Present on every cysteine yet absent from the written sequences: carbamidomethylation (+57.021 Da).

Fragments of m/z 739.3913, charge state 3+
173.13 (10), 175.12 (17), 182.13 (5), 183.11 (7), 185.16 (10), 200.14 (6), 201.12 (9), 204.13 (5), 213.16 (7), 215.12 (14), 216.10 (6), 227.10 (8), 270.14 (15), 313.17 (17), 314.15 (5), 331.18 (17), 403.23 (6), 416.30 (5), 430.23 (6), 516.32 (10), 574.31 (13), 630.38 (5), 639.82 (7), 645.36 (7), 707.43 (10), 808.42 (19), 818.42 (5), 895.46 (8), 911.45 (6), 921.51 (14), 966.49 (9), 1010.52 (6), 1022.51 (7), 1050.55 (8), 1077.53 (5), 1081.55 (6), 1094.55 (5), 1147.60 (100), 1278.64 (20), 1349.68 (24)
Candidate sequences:
1. VIEVSHWGNIAVEEHIEVR: 90%
PTMs: none
Calculated monoisotopic mass: 2215.1386 Da
Error: +6.1 ppm
Backbone bonds with an ion: 8 of 18
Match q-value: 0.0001
Protein match: Dolichyl-diphosphooligosaccharide--protein glycosyltransferase subunit 1 (DPMN_005286, A0A9D4MRV9)
Residues: 232-250
Protein's organism: Dreissena polymorpha
Annotated peaks: y1 = 175.12; a2 = 185.16; b2 = 213.16; y3 = 403.23; y4 = 516.32; y7 = 911.45; y8 = 1010.52; b9 = 1022.51; y9 = 1081.55

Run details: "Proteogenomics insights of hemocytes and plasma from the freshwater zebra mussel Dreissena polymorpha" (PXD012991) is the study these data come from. Taxonomy: Dreissena polymorpha. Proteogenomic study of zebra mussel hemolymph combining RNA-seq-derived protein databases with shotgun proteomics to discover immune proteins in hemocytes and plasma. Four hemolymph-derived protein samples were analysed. The proteins underwent trypsin digestion. The mass spectrometer was Q Exactive.